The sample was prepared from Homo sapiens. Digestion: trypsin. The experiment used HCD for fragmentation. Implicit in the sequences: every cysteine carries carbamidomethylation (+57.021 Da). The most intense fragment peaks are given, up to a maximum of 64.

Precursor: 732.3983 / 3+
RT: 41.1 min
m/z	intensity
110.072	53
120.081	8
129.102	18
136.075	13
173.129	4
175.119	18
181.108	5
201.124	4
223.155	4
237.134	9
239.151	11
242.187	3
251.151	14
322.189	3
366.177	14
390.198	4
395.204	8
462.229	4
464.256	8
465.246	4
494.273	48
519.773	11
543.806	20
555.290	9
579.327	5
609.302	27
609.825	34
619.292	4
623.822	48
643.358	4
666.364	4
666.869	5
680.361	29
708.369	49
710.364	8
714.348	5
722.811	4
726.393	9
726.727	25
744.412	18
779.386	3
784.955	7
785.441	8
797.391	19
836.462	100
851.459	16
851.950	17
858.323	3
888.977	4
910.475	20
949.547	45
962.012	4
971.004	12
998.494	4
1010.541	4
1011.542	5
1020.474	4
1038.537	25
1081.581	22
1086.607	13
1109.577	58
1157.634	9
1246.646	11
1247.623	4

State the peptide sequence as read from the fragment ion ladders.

The precursor has m/z 732.3983 and charge 3+, which gives a neutral mass of 2194.173 Da.

y ladder, read from the C-terminal end, beginning with water plus a proton (19.018):
y1 175.119: +156.101 = R
y3 395.204: +220.085 = a gap (could be G + Y, in either order)
y4 494.273: +99.069 = V
y5 609.302: +115.029 = D
y6 708.369: +99.067 = V
y7 836.462: +128.093 = K
y8 949.547: +113.085 = L/I
y9 1086.607: +137.060 = H
y10 1157.634: +71.027 = A
Final y -> MH+: 1037.55 = an open gap

b series, N-terminal residue first, counted from a proton (1.007):
b? 710.364: +709.357 = an open gap
b? 797.391: +87.027 = S
b? 910.475: +113.084 = L/I
b? 1038.537: +128.062 = Q
b? 1109.577: +71.040 = A
b? 1246.646: +137.069 = H

These singly charged ions give only part of the sequence: [709.357]SLQAHLKVDV[220.085]R. L is written for L/I.

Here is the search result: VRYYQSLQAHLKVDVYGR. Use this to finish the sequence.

709.357: VRYYQ, 709.355 by calculation
220.085: YG, 220.085 by calculation
Its calculated mass is 2194.165 Da, and the precursor gives 2194.173.

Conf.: near certain, 99%
Ion assignments:
ion	m/z
y1 +R	175.119
y3 +YG	395.204
y4 +V	494.273
y5 +D	609.302
y6 +V	708.369
y7 +K	836.462
y8 +L	949.547
y9 +H	1086.607
y9^2	543.806
y10 +A	1157.634
y10^2	579.327
y11^2 +Q	643.358
y15^2	888.977
b5	710.364
b6 +S	797.391
b7 +L	910.475
b8 +Q	1038.537
b8^2	519.773
b9 +A	1109.577
b9^2	555.290
b10 +H	1246.646
b10^2	623.822
b11^2 +L	680.361
b12^2 +K	744.412
b14^2 +VD	851.459
b2-NH3	239.151
b2-NH3^2	120.081
b6-H2O	779.386
b6-H2O^2	390.198
b13-NH3^2	785.441
a8	1010.541
a9	1081.581
parent-H2O^3	726.393
parent-NH3^3	726.727
internal-SL-CO	173.129
internal-SL	201.124
internal-HL-CO	223.155
internal-LK	242.187
internal-HL	251.151
internal-AHL	322.189
imm. H	110.072
imm. Y	136.075
a8 isotope	1011.542